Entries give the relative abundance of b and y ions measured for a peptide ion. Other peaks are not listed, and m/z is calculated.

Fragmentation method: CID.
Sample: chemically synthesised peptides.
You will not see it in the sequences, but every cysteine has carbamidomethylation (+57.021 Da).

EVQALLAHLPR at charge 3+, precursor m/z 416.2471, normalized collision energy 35
261.66 20 y4++
297.18 50 y5++
353.72 999 y6++
410.26 60 y7++
445.78 390 y8++
509.81 140 y9++

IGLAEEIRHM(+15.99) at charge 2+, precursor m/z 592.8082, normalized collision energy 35
171.11 18 b2
284.20 145 b3
303.11 236 y2
351.17 73 y5++
355.23 91 b4
415.69 91 y6++
441.76 54 b8++
451.21 527 y7++
459.21 618 y3
484.28 145 b5
507.76 763 y8++
510.29 454 b9++
536.27 999 y9++
572.30 672 y4
613.32 182 b6
701.34 618 y5
726.40 109 b7
830.38 618 y6
882.50 509 b8
901.42 436 y7
1014.50 36 y8
1019.56 309 b9
1071.53 36 y9

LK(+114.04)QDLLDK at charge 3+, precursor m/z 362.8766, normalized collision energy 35
147.11 60 y1
178.62 40 b2++
188.12 30 y3++
242.65 40 b3++
244.66 50 y4++
262.14 160 y2
300.16 120 b4++
302.17 10 y5++
356.23 100 b2
356.70 60 b5++
366.20 10 y6++
375.22 999 y3
413.25 50 b6++
470.76 40 b7++
484.29 20 b3
487.27 270 y7++
488.31 130 y4
599.31 150 b4
603.33 60 y5
712.40 40 b5
731.39 30 y6

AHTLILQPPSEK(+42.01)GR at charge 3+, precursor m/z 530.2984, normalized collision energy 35
325.21 30 b6++
389.23 220 b7++
406.72 999 y7++
437.76 50 b8++
470.75 30 y8++
486.29 10 b9++
536.32 30 b5
618.32 10 y5
649.40 40 b6
679.38 10 b12++
715.37 50 y6
759.43 10 y13++
777.46 350 b7
812.43 210 y7
874.51 10 b8

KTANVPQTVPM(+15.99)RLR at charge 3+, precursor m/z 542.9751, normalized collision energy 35
288.20 20 y2
344.70 20 y5++
470.27 20 b9++
514.30 30 b5
557.31 150 y9++
606.85 20 y10++
663.87 60 y11++
670.36 10 b12++
688.39 30 y5
699.39 410 y12++
726.90 20 b13++
749.91 999 y13++
840.46 10 b8

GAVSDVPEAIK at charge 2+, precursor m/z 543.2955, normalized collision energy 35
228.13 180 b3
260.20 40 y2
315.17 150 b4
331.23 40 y3
429.73 10 y8++
430.19 180 b5
460.28 30 y4
479.27 649 y9++
514.78 80 y10++
529.26 340 b6
557.33 789 y5
626.31 30 b7
656.40 330 y6
755.36 30 b8
771.42 390 y7
826.39 60 b9
858.46 999 y8
939.48 220 b10
957.53 60 y9

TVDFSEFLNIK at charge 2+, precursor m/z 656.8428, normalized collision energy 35
201.12 100 b2
260.20 40 y2
316.15 130 b3
374.24 200 y3
463.22 70 b4
487.32 130 y4
499.27 20 y8++
550.25 50 b5
556.78 40 y9++
606.32 20 y10++
634.39 190 y5
679.29 30 b6
763.43 160 y6
826.36 50 b7
850.47 330 y7
939.45 90 b8
997.54 170 y8
1053.49 40 b9
1112.56 999 y9
1166.57 60 b10

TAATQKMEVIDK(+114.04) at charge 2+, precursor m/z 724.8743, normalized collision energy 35
244.13 50 b3
261.16 420 y1
301.17 30 b6++
345.18 40 b4
376.18 999 y2
473.24 70 b5
480.74 10 b9++
489.27 529 y3
552.79 10 y8++
588.34 320 y4
594.80 30 b11++
601.33 150 b6
603.31 120 y9++
638.83 280 y10++
674.35 50 y11++
717.38 60 y5
732.37 60 b7
848.42 150 y6
861.41 320 b8
960.48 629 b9
976.51 150 y7
1073.57 999 b10
1104.57 70 y8
1188.59 480 b11
1205.62 90 y9
1276.66 30 y10

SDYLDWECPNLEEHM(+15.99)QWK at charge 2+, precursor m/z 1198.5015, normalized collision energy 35
366.13 10 b3
479.21 10 b4
594.24 50 b5
608.29 30 y4
744.32 50 y11++
745.35 40 y5
780.32 40 b6
808.85 20 y12++
874.39 70 y6
894.86 10 b14++
901.88 230 y13++
909.36 70 b7
959.40 50 y14++
1003.43 70 y7
1015.94 40 y15++
1032.41 20 b16++
1069.39 140 b8
1097.47 230 y16++
1116.51 90 y8
1125.45 70 b17++
1154.99 120 y17++
1166.45 999 b9
1230.56 20 y9
1280.49 20 b10
1327.61 420 y10
1393.57 40 b11
1487.64 290 y11
1522.62 20 b12
1616.68 110 y12
1651.66 30 b13
1788.72 40 b14
1802.76 50 y13
1917.79 40 y14
1935.75 20 b15

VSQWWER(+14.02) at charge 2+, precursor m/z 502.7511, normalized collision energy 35
187.11 100 b2
189.13 709 y1
315.17 160 b3
318.18 230 y2
345.67 10 y4++
409.70 929 y5++
453.22 270 y6++
687.32 80 b5
690.34 999 y4
816.37 100 b6
818.39 340 y5
905.43 210 y6

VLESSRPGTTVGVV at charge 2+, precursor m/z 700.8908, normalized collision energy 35
274.18 10 y3
373.24 10 y4
385.21 10 b7++
474.29 10 y5
486.78 20 y10++
564.31 30 b11++
575.34 20 y6
592.82 160 b12++
594.81 50 y12++
632.36 10 y7
642.35 999 b13++
651.36 40 y13++
672.37 390 b6
729.41 310 y8
826.44 10 b8
885.52 40 y9
927.49 60 b9
972.55 30 y10
1028.54 50 b10
1059.58 50 y11
1127.61 100 b11
1184.63 50 b12
1188.62 30 y12

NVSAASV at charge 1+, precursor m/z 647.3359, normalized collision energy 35
205.12 20 y2
214.12 90 b2
276.16 30 y3
301.15 40 b3
347.19 40 y4
372.19 110 b4
434.22 330 y5
443.22 999 b5
530.26 989 b6
533.29 20 y6